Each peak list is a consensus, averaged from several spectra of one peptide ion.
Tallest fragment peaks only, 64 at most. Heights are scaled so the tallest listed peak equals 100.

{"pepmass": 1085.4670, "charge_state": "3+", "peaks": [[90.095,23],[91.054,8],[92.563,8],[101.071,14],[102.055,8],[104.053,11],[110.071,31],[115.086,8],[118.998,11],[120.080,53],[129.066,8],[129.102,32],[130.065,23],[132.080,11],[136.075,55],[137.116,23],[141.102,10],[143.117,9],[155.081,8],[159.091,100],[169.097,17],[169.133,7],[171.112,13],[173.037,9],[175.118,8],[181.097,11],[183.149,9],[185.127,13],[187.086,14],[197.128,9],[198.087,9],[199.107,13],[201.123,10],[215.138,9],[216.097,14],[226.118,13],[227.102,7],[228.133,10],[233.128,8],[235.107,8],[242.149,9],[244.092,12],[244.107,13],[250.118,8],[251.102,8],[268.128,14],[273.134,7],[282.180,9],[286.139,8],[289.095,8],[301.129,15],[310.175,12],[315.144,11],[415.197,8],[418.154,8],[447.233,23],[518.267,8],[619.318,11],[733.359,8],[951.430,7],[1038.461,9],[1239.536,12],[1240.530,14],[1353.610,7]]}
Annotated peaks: a2 (101.071), immonium E (102.055), immonium M (104.053), immonium H (110.071), immonium F (120.080), b2 (129.066), y1-H2O (129.102), immonium Y (136.075), immonium W (159.091), internal PT-CO (171.112), internal PT-H2O (181.097), internal NT-H2O (198.087), internal PT (199.107), internal LS (201.123), internal NT (216.097), internal EP (227.102), internal LN (228.133), internal SF (235.107), internal NE (244.092), internal GW (244.107), internal PTS-H2O (268.128), internal HY-CO (273.134), internal PTS (286.139), internal HY (301.129), y2 (310.175), b3 (315.144), b4 (418.154), y3 (447.233), y4 (518.267), y5 (619.318), y6 (733.359), y8 (951.430), y9 (1038.461), y11 (1240.530), y12 (1353.610)
Best candidate: AGWCADYNEPTSFLNTMLSN[+0.9840]SSMNTAHYK - moderate, 70%; alternatively AGWCADYN[+0.9840]EPTSFLNTMLSNSSMNTAHYK - very weak, 10%; alternatively AGWCADYNEPTSFLN[+0.9840]TMLSNSSMNTAHYK - very weak, 5%
Positional isomers that this scan does not fully resolve.
Source protein: Periplasmic oligopeptide-binding protein OppA (oppA, P23843) | Position in protein: 440-468

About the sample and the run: The analysed material came from Escherichia coli. The experiment used HCD for fragmentation.